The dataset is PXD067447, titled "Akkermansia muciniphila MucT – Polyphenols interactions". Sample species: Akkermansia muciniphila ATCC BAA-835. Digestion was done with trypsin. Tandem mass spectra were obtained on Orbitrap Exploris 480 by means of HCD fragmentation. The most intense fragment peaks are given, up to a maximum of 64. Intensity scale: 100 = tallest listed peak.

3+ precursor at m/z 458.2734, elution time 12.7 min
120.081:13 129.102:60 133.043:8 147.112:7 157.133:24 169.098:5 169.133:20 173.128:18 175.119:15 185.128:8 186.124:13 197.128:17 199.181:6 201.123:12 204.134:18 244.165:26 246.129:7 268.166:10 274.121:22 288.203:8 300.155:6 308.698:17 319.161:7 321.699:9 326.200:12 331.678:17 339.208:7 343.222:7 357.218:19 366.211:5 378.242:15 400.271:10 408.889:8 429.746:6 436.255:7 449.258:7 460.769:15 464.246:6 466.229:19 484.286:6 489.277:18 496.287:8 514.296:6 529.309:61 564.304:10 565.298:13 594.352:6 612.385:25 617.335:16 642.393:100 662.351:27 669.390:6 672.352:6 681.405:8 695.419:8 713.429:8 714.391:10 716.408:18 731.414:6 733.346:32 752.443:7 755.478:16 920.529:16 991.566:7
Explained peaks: 147.112 y(1) +K | 681.405 y(6) | 752.443 y(7) +A | 920.529 y(9) +PA | 460.769 y(9)++ | 991.566 y(10) +A | 496.287 y(10)++ | 594.352 y(12)++ +PV | 186.124 b(2) +GK | 129.102 y(1)-H2O | 366.211 y(3)-NH3 | 169.098 b(2)-NH3 | 436.255 b(5)-NH3 | 731.414 b(9)-H2O
Possible sequences:
#1 GKPVAPAAGQLVHK, 90%
Mods: none
Chemical formula: C62H105N19O16
Error: -0.2 ppm
Intensity explained: 18%
Bonds covered: 6 of 13
Protein: Beta-galactosidase (Amuc_1686, B2UM60)
Taxon: Akkermansia muciniphila
Cleavage: one end was not made by the enzyme